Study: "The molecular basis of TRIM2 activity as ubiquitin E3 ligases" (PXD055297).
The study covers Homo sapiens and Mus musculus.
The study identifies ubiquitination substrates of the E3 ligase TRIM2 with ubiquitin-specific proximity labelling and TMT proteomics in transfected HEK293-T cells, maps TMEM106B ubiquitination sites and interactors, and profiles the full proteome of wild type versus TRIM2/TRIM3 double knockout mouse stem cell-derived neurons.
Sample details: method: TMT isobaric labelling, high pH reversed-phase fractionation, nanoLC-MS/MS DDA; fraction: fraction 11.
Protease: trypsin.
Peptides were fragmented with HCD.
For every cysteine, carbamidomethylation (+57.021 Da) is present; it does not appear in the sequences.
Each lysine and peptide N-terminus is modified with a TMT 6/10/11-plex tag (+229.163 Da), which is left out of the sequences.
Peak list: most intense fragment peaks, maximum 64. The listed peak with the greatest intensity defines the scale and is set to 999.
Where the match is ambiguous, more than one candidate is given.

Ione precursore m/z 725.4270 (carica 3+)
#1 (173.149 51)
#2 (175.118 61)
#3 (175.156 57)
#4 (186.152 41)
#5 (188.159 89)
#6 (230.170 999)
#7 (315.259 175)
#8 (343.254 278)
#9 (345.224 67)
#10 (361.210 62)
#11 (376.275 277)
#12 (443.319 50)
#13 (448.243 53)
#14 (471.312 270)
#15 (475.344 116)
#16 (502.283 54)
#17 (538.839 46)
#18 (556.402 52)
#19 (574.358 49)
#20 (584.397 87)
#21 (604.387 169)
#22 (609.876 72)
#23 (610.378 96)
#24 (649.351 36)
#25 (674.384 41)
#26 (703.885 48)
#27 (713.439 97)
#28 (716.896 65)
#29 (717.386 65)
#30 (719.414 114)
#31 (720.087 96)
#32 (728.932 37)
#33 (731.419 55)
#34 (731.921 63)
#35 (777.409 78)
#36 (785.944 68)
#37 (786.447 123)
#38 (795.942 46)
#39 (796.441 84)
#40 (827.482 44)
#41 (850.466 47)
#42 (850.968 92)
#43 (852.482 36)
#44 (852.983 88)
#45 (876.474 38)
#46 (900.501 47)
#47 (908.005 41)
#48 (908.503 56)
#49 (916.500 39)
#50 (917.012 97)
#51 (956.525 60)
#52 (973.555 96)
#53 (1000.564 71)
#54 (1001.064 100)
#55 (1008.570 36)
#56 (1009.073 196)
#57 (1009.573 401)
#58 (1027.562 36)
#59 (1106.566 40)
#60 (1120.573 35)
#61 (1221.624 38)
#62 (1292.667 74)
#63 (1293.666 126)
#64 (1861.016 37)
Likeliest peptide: LQIENEAAKDEVK
Match probability: 99%
Chemical formula: C87[13C]12H167N20[15N]3O30
Backbone bonds with an ion: 12 of 12
Measured neutral mass: 2173.259 Da
Order not fixed by the main ion series: none
Peak assignments: 230.17 = cleaved tag, 315.26 = a1+, 343.25 = b1+, 376.28 = y1+, 443.32 = a2+, 471.31 = b2+, 475.34 = y2+, 538.84 = y5++, 556.40 = a3+, 574.36 = y6++, 584.40 = b3+, 604.39 = y3+, 609.88 = y7++, 610.38 = y7++ M+1, 713.44 = b4+, 719.41 = y4+, 731.42 = y9++, 731.92 = y9++ M+1, 785.94 = b10++, 786.45 = b10++ M+1, 795.94 = y10++, 796.44 = y10++ M+1, 827.48 = b5+, 850.47 = b11++, 850.97 = b11++ M+1, 852.48 = y11++, 908.01 = y12-NH3++, 908.50 = y12-NH3++ M+1, 956.53 = b6+, 1027.56 = b7+
Apparently also in the isolation window: TGNFQVTELGR, 2+, precursor 725.90. Ions: 175.12 = y1+, 345.22 = y3+, 502.28 = b3+, 649.35 = b4+, 674.38 = y6+, 777.41 = b5+, 876.47 = b6+, 1106.57 = b8+, 1120.57 = y10+